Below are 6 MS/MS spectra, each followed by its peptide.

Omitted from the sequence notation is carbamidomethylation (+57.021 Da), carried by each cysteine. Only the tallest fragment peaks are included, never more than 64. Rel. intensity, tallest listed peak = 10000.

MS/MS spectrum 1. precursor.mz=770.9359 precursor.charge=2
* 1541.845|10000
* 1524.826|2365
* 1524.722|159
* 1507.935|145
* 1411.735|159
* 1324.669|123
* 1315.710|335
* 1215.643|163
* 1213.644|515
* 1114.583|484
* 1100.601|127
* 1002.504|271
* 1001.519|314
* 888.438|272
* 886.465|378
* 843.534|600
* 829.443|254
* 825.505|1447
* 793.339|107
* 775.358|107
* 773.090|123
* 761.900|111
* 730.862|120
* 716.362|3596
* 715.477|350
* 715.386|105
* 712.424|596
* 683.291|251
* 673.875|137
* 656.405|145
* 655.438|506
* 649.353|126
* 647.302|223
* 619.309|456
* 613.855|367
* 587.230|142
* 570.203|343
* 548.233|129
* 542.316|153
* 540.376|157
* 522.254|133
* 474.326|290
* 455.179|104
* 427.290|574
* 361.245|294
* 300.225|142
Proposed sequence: LK(+86.04)VLDGIPPPYDK
Estimated probability: 0.90
Lower-ranked matches: n/a
Chemical formula: C73H117N15O21 | Calculated mass: 1539.8548 Da | Error: +1.6 ppm | Explained intensity: 32% | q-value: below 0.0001 | Residues the ladder does not order: L1-K2, P10-K13
Assigned peaks:
| m/z | ion |
|---|---|
| 300.225 | a2 |
| 427.290 | b3 |
| 522.254 | y4 |
| 540.376 | b4 |
| 542.316 | internal K(+86.04)VLD |
| 619.309 | y5 |
| 712.424 | b6 |
| 716.362 | y6 |
| 825.505 | b7 |
| 829.443 | y7 |
| 886.465 | y8 |
| 1114.583 | y10 |
| 1213.644 | y11 |

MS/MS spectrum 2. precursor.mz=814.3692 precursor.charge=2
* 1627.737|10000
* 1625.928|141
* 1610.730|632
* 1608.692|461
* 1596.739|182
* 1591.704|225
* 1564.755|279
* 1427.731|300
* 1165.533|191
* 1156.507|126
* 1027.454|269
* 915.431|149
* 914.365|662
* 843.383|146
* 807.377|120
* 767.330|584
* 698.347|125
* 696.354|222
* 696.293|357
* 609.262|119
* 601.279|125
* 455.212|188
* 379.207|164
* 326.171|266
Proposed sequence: EK(+86.04)EQLM(+15.99)ASDDFGR
Estimated probability: 0.90
Lower-ranked matches: n/a
Chemical formula: C67H106N18O27S | Calculated mass: 1626.7196 Da | Error: +2.6 ppm | Explained intensity: 19% | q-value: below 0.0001 | Residues the ladder does not order: E1-Q4, F11-R13
Assigned peaks:
| m/z | ion |
|---|---|
| 326.171 | b2-H2O |
| 379.207 | y3 |
| 455.212 | b3-H2O |
| 601.279 | b4 |
| 609.262 | y5 |
| 696.293 | y6 |
| 696.354 | b5-H2O |
| 767.330 | y7 |
| 843.383 | b6-H2O |
| 914.365 | y8 |
| 1027.454 | y9 |

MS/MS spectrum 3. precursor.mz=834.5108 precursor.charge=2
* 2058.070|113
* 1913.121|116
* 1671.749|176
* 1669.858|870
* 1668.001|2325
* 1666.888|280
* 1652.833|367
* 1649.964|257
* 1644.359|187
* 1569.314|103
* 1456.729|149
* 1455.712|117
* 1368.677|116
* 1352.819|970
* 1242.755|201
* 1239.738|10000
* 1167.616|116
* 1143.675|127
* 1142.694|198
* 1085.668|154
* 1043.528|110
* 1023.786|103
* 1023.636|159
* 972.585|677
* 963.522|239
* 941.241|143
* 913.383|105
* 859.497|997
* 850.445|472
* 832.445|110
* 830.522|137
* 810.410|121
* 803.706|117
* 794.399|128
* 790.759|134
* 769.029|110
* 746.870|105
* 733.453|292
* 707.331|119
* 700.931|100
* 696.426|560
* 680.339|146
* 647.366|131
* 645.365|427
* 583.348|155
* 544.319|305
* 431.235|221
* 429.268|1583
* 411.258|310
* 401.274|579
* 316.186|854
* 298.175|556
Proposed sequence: TTLLPGLLK(+86.04)TIAANR
Estimated probability: 0.90
Lower-ranked matches: n/a
Chemical formula: C75H134N20O22 | Calculated mass: 1666.9982 Da | Error: +5.3 ppm | Explained intensity: 78% | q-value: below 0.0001 | Residues the ladder does not order: A12-R15
Assigned peaks:
| m/z | ion |
|---|---|
| 298.175 | b3-H2O |
| 316.186 | b3 |
| 401.274 | a4 |
| 411.258 | b4-H2O |
| 429.268 | b4 |
| 431.235 | y4 |
| 544.319 | y5 |
| 583.348 | b6 |
| 645.365 | y6 |
| 696.426 | b7 |
| 733.453 | y13++ |
| 859.497 | y7 |
| 972.585 | y8 |
| 1023.636 | b9 |
| 1085.668 | y9 |
| 1142.694 | y10 |
| 1239.738 | y11 |
| 1352.819 | y12 |
| 1668.001 | precursor |

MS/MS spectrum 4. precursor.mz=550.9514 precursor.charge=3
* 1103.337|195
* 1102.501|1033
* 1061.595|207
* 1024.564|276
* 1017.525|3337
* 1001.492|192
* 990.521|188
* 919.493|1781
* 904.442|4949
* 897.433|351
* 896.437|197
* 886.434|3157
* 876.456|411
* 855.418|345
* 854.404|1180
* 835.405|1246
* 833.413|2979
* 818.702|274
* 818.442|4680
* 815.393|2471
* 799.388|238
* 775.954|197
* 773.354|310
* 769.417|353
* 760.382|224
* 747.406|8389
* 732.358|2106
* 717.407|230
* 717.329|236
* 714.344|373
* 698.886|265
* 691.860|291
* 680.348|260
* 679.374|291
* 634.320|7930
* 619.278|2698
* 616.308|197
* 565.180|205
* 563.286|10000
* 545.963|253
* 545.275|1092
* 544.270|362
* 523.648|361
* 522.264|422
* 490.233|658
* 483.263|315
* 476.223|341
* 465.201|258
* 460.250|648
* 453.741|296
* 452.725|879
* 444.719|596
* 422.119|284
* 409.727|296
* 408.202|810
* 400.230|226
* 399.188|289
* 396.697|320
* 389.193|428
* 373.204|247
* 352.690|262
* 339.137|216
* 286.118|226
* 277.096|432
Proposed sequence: M(+15.99)QK(+86.04)EITALAPSTMK
Estimated probability: 0.85
Lower-ranked matches: n/a
Chemical formula: C70H123N17O24S2 | Calculated mass: 1649.8368 Da | Error: -2.7 ppm | Explained intensity: 80% | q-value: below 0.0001 | Residues the ladder does not order: M1-K3, P10-K14
Assigned peaks:
| m/z | ion |
|---|---|
| 408.202 | b6-H2O++ |
| 409.727 | y8++ |
| 452.725 | b7++ |
| 460.250 | y9++ |
| 490.233 | b3 |
| 545.275 | precursor-NH3+++ |
| 563.286 | y5 |
| 616.308 | y6-H2O |
| 619.278 | b4 |
| 634.320 | y6 |
| 679.374 | y12-H2O++ |
| 714.344 | b5-H2O |
| 732.358 | b5 |
| 747.406 | y7 |
| 815.393 | b6-H2O |
| 818.442 | y8 |
| 833.413 | b6 |
| 886.434 | b7-H2O |
| 904.442 | b7 |
| 919.493 | y9 |
| 1017.525 | b8 |
| 1024.564 | b9-CH4SO |

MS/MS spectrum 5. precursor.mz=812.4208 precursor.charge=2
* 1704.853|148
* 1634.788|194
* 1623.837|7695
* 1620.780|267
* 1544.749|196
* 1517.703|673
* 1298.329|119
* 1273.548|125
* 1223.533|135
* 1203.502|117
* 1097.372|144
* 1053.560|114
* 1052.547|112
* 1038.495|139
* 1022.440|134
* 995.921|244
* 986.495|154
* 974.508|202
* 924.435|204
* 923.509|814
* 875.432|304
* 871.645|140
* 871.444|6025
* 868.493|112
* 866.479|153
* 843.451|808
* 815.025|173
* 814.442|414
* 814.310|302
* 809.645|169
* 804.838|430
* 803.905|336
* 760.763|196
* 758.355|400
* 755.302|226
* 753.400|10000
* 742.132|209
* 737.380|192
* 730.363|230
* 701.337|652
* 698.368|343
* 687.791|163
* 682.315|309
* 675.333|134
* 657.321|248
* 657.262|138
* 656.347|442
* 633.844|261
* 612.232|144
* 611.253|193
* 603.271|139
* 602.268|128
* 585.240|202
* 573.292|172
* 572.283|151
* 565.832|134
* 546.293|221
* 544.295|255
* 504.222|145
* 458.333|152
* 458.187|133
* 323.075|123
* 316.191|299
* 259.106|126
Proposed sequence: VEEK(+86.04)EGIPPQQQR
Estimated probability: 0.90
Lower-ranked matches: n/a
Chemical formula: C69H114N20O25 | Calculated mass: 1622.8264 Da | Error: +0.4 ppm | Explained intensity: 76% | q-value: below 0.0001 | Residues the ladder does not order: V1-E2, P9-R13
Assigned peaks:
| m/z | ion |
|---|---|
| 544.295 | a4 |
| 572.283 | b4 |
| 602.268 | internal EEK(+86.04)E |
| 633.844 | y10++ |
| 656.347 | y5 |
| 698.368 | y11++ |
| 701.337 | b5 |
| 730.363 | a6 |
| 753.400 | y6 |
| 758.355 | b6 |
| 803.905 | precursor-NH3++ |
| 843.451 | a7 |
| 866.479 | y7 |
| 871.444 | b7 |
| 923.509 | y8 |
| 1052.547 | y9 |
| 1053.560 | y9 13C |
| 1623.837 | precursor |

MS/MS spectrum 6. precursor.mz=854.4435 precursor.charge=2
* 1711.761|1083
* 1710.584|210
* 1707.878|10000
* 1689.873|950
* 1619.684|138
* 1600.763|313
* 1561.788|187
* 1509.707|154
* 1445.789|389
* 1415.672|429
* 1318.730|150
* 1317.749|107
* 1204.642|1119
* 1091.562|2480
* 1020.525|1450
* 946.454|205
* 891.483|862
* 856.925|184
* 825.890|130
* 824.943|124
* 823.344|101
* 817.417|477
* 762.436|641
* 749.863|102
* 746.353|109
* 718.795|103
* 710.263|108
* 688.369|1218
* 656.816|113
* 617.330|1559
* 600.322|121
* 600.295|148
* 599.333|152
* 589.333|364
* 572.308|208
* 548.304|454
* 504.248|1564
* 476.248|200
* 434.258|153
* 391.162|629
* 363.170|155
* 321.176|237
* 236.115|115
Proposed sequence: FDQLLAEEK(+86.04)NISSK
Estimated probability: 0.90
Lower-ranked matches: n/a
Chemical formula: C75H122N18O27 | Calculated mass: 1706.8727 Da | Error: -0.1 ppm | Explained intensity: 82% | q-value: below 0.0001 | Residues the ladder does not order: F1-D2
Assigned peaks:
| m/z | ion |
|---|---|
| 321.176 | y3 |
| 363.170 | a3 |
| 391.162 | b3 |
| 434.258 | y4 |
| 504.248 | b4 |
| 548.304 | y5 |
| 589.333 | a5 |
| 600.295 | b5-NH3 |
| 617.330 | b5 |
| 688.369 | b6 |
| 762.436 | y6 |
| 817.417 | b7 |
| 891.483 | y7 |
| 946.454 | b8 |
| 1020.525 | y8 |
| 1091.562 | y9 |
| 1204.642 | y10 |
| 1317.749 | y11 |
| 1445.789 | y12 |
| 1561.788 | b13 |
| 1707.878 | precursor |

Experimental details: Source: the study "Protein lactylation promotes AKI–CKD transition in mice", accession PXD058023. Origin (species): Mus musculus. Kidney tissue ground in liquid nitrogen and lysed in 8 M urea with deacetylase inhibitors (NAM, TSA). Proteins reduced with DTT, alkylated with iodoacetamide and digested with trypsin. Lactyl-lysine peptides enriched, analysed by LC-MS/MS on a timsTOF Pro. Protein cleavage by trypsin. The instrument in this experiment was timsTOF Pro. Charge deconvolution was applied to those fragments whose charge was readable.